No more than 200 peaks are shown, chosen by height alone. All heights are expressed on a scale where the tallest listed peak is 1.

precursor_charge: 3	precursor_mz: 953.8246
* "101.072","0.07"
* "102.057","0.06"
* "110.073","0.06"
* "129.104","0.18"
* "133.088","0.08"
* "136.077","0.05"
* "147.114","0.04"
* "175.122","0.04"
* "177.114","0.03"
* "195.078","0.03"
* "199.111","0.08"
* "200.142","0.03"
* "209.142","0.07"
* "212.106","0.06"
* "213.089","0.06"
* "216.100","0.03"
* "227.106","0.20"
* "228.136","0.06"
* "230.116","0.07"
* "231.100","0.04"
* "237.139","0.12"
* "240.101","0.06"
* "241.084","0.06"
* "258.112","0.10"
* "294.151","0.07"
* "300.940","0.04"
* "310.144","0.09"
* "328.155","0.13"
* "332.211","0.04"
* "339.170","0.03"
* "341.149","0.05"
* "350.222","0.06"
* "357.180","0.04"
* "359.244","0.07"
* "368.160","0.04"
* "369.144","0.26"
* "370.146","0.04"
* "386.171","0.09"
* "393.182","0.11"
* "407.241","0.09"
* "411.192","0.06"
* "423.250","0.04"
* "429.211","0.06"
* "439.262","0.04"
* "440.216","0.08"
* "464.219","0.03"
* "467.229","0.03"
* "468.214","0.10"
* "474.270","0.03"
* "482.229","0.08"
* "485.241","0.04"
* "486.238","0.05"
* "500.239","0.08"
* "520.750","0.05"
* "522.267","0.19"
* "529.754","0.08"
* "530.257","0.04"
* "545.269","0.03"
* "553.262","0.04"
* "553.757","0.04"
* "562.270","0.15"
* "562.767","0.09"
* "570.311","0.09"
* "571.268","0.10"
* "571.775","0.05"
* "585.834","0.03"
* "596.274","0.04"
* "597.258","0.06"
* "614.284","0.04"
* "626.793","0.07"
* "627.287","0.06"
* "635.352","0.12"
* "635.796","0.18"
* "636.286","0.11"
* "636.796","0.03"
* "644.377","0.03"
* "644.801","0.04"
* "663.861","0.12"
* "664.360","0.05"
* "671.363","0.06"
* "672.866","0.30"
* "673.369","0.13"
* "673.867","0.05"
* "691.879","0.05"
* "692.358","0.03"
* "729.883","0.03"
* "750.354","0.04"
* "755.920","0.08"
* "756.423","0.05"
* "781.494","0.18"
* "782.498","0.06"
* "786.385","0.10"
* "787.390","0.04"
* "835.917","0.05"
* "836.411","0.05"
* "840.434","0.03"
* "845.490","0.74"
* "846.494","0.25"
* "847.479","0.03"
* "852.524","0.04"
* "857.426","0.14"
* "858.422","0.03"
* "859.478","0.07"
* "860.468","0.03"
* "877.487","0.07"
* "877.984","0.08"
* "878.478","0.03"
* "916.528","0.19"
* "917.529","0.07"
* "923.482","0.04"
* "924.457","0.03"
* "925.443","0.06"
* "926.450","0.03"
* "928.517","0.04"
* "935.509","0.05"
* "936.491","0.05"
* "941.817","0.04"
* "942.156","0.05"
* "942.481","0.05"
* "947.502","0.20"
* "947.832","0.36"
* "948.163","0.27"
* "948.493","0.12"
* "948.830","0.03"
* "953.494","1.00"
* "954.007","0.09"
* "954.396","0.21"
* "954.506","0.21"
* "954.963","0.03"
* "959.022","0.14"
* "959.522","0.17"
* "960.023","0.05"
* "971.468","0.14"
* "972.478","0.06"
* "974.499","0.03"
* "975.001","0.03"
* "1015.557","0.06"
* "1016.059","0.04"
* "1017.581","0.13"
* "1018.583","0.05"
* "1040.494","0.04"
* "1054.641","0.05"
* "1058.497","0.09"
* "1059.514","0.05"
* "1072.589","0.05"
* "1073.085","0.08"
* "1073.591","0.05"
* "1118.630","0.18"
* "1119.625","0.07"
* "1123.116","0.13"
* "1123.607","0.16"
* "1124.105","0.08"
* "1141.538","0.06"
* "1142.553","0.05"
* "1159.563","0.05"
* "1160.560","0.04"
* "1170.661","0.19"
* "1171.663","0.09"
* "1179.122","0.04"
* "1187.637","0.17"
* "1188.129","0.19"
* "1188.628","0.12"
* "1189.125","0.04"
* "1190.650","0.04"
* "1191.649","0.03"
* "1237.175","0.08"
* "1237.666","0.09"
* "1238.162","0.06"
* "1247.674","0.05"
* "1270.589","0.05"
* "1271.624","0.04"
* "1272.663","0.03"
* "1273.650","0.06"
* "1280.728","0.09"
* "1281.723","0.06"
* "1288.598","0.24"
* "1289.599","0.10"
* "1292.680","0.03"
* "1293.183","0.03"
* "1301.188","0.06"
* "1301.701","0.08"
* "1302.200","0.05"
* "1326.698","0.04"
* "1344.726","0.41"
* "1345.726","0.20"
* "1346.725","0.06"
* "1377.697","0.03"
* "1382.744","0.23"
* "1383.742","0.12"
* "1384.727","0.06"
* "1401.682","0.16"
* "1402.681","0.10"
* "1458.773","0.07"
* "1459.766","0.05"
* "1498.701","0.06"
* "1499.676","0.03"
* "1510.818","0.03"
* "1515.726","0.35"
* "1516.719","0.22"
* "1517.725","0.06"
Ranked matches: {"HVLGYTDANSTELNPETTAPIIDLM[Oxidation]K": "99%"}
Calculated mass: 2858.4008 Da
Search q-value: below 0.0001
From protein: CTP synthase (pyrG, A0AB35G1U6)
Protein positions: 398-423
Species: Leuconostoc gelidum
Neutral mass: 2858.452 Da
Fragment matches: y1 = 147.114, y2 = 294.151, y4 = 522.267, y5 = 635.352, y7 = 845.490, y7²⁺ = 423.250, y8 = 916.528, y9 = 1017.581, y10 = 1118.630, y11 = 1247.674, y12 = 1344.726, y12²⁺ = 672.866, y13 = 1458.773, y13²⁺ = 729.883, b2 = 237.139, b3 = 350.222, b4 = 407.241, b5 = 570.311, b6 = 671.363, b7 = 786.385, b8 = 857.426, b8²⁺ = 429.211, b9 = 971.468, b9²⁺ = 486.238, b10 = 1058.497, b10²⁺ = 529.754, b11 = 1159.563, b12 = 1288.598, b12²⁺ = 644.801, b13 = 1401.682, b14 = 1515.726, y1-H2O = 129.104, y7-CH4SO = 781.494, y8-CH4SO = 852.524, y12-CH4SO = 1280.728, y12-H2O = 1326.698, y12-H2O²⁺ = 663.861, y17-NH3²⁺ = 936.491, b3-H2O = 332.211, b10-H2O = 1040.494, b10-H2O²⁺ = 520.750, b11-H2O = 1141.538, b11-H2O²⁺ = 571.268, b12-H2O = 1270.589, b12-H2O²⁺ = 635.796, b12-NH3²⁺ = 636.286, b14-NH3 = 1498.701, a2 = 209.142, int. PE-CO = 199.111, int. LN-CO = 200.142, int. NP = 212.106, int. TE-H2O = 213.089, int. PE = 227.106, int. LN = 228.136, int. TE = 231.100, int. PET-H2O = 310.144, int. PET = 328.155, int. ELN-H2O = 339.170, int. NPE = 341.149, int. ELN = 357.180, int. PIID = 439.262, int. PETTA = 500.239, imm. E = 102.057, imm. H = 110.073, imm. Y = 136.077, b10²⁺+i = 530.257, b11-H2O²⁺+i = 571.775, y12-H2O²⁺+i = 664.360, y12²⁺+i = 673.369, y12²⁺+2i = 673.867, y7-CH4SO+i = 782.498, b7+i = 787.390, y7+i = 846.494, b8+i = 858.422, y8+i = 917.529, b9+i = 972.478, y9+i = 1018.583, y10+i = 1119.625, b11+i = 1160.560, y12-CH4SO+i = 1281.723, b12+i = 1289.599, y12+i = 1345.726, y12+2i = 1346.725, b13+i = 1402.681, y13+i = 1459.766, b14+i = 1516.719, b14+2i = 1517.725

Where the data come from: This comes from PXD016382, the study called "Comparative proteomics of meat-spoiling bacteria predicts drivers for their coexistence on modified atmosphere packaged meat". Sample details: material: bacterial cells; medium: meat simulation medium; time: exponential growth phase. Protease used: trypsin. Acquired on Q Exactive HF-X with HCD.